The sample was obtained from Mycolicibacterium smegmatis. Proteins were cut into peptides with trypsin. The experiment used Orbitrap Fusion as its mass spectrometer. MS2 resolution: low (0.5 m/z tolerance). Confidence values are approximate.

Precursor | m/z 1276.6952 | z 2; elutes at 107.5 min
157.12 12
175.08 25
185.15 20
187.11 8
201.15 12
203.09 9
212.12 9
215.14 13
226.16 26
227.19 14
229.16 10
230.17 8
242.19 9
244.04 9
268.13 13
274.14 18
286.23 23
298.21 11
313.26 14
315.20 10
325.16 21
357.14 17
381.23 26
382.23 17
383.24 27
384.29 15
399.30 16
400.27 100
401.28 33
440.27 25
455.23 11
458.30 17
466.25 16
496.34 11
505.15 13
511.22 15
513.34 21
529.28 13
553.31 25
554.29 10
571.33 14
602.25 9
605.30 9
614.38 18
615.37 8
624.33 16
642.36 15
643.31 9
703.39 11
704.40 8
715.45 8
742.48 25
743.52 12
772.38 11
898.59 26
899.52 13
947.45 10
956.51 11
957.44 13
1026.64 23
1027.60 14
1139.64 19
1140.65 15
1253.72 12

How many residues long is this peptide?
Its length is 24 residues.

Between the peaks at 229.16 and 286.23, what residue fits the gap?
Peak-to-peak difference 57.07; matches glycine (G), residue mass 57.02.

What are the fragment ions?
{"y1-18": 157.12, "y1": 175.08, "a2": 201.15, "b2": 229.16, "b3-18": 268.13, "b3": 286.23, "b4": 357.14, "y3-17": 383.24, "y3": 400.27, "y3 M+1": 401.28, "b5-18": 440.27, "b5": 458.30, "y4-17": 496.34, "y4": 513.34, "b6-18": 553.31, "b6-18 M+1": 554.29, "b6": 571.33, "y5": 614.38, "y5 M+1": 615.37, "b7-18": 624.33, "b7": 642.36, "y6": 742.48, "y6 M+1": 743.52, "y8": 898.59, "y8 M+1": 899.52, "y9": 1026.64, "y9 M+1": 1027.60, "y10": 1139.64, "y10 M+1": 1140.65}

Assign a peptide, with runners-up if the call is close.
DLGATLAPQSAFQLLQGVQTLPQR
Confidence: 99%

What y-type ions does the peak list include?
y1, y3, y4, y5, y6, y8, y9 and y10.